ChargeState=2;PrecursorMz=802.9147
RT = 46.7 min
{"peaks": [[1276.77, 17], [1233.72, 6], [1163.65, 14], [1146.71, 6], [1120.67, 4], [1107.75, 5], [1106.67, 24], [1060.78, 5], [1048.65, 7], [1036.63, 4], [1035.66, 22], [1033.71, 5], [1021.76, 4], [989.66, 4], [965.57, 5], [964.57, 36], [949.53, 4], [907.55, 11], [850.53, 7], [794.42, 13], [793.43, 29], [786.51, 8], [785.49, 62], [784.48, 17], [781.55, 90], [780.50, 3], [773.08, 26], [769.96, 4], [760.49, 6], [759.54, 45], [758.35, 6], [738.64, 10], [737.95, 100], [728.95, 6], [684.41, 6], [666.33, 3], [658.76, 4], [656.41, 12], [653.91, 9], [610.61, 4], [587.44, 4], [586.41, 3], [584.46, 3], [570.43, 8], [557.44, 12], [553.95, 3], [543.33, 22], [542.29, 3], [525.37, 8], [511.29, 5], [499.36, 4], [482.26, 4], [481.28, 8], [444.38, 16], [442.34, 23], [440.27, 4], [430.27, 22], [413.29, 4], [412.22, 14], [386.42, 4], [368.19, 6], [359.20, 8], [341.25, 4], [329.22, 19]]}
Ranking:
#1 [Carbamyl]-SPASIAAGGGHVDLPGR (confidence 85%)
Theoretical neutral mass: 1603.8067 Da
Precursor error: +5.1 ppm
Explained intensity: 47%
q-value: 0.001
Species: Acidithiobacillus caldus
Observed mass: 1603.815 Da
Order not fixed by the main ion series: P2-A3, S4-I5, P15-R17
What each peak is: 329.22 = y3, 368.19 = b4-H2O, 442.34 = y4, 481.28 = b5-H2O, 499.36 = b5, 542.29 = a6, 553.95 = y12++, 557.44 = y5, 570.43 = b6, 653.91 = y14++, 656.41 = y6, 737.95 = y16++, 784.48 = a10, 793.43 = y7, 850.53 = y8, 907.55 = y9, 949.53 = b11, 964.57 = y10, 965.57 = y10 iso1, 1035.66 = y11, 1036.63 = y11 iso1, 1048.65 = b12, 1106.67 = y12, 1107.75 = y12 iso1, 1163.65 = b13, 1276.77 = b14

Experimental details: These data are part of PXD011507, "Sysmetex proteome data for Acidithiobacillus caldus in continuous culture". Species sampled: Acidithiobacillus caldus. Reference proteome of the acidophilic sulfur-oxidising bacterium Acidithiobacillus caldus grown axenically in continuous culture, part of a biomining project studying planktonic and biofilm cells of single and mixed acidophile cultures on chalcopyrite. Conditions of this sample: strain: DSM 8584; genome: GCF_000175575.2; setting: axenic continuous culture, 38 °C; medium: Mackintosh basal salt medium with 5 mM potassium tetrathionate, pH 2.0. Protease for the digest: trypsin. The spectra come from LTQ Orbitrap Elite, and fragmentation was by CID. Fragment m/z values are accurate only to about 0.5.